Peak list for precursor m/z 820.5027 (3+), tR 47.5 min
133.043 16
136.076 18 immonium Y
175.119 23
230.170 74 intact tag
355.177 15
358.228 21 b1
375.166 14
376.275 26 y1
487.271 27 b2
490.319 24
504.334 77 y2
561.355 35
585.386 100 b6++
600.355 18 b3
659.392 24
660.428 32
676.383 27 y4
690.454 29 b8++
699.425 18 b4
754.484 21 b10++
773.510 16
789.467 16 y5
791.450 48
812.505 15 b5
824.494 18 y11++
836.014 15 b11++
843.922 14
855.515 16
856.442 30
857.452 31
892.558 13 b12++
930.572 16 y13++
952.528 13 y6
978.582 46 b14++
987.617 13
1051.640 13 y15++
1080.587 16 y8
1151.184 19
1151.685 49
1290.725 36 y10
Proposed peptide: [TMT6plex]-QEIVIK[TMT6plex]PLGAYLGDQK[TMT6plex]
Estimated probability: 99%
Molecular formula: C105[13C]12H194N23[15N]3O30 | Precursor mass error: +3.9 ppm | Intensity explained: 62% | Backbone bonds with an ion: 12 of 15 | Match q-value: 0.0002 | Protein match: Chemotaxis protein CheA (E8L03_05850, A0ABX6ND03) | Observed mass: 2458.486 Da

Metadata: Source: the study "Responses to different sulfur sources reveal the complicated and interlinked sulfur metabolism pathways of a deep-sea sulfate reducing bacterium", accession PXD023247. Sampled organism(s): Oceanidesulfovibrio marinus. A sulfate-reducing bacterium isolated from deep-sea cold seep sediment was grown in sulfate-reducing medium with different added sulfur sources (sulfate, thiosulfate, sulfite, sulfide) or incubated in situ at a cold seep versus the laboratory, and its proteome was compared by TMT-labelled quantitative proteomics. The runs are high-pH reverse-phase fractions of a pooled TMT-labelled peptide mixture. The sample: run type: fraction series; strain: CS1; material: cells. The digesting enzyme was trypsin. Peptides were fragmented with HCD and the spectra were recorded on Q Exactive Plus.